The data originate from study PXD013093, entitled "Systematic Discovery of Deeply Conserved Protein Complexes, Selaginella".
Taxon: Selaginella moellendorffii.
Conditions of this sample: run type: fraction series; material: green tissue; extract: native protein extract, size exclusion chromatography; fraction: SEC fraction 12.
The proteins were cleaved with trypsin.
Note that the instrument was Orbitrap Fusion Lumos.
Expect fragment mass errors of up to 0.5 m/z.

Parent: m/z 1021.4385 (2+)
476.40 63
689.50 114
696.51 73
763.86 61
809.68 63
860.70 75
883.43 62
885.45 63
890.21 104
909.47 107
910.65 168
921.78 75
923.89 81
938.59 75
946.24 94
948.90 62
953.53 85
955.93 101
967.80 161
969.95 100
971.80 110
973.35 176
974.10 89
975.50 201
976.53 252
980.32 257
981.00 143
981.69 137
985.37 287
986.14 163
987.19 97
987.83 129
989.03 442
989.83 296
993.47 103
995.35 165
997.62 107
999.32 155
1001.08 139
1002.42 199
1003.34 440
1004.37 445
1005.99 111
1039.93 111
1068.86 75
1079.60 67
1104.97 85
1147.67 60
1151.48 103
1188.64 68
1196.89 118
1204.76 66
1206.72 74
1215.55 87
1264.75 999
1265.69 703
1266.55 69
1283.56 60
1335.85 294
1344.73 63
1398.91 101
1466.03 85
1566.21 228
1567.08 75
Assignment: SM[Oxidation]LETEAPQETM[Oxidation]ADTEAR, fairly high, 90%
PTMs: oxidation on M2 and oxidation on M12 | Elemental formula: C80H132N22O36S2 | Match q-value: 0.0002 | From protein: CBM20 domain-containing protein (SELMODRAFT_438530, D8QWK1) | Protein's organism: Selaginella moellendorffii | Precursor neutral mass: 2040.862 Da
Ion assignments:
476.40	y(4)
809.68	y(7)
910.65	y(8)
1264.75	y(11)
1335.85	y(12)
1003.34	b(9)
689.50	b(6)-H2O
1215.55	b(11)-H2O
1265.69	y(11) 13C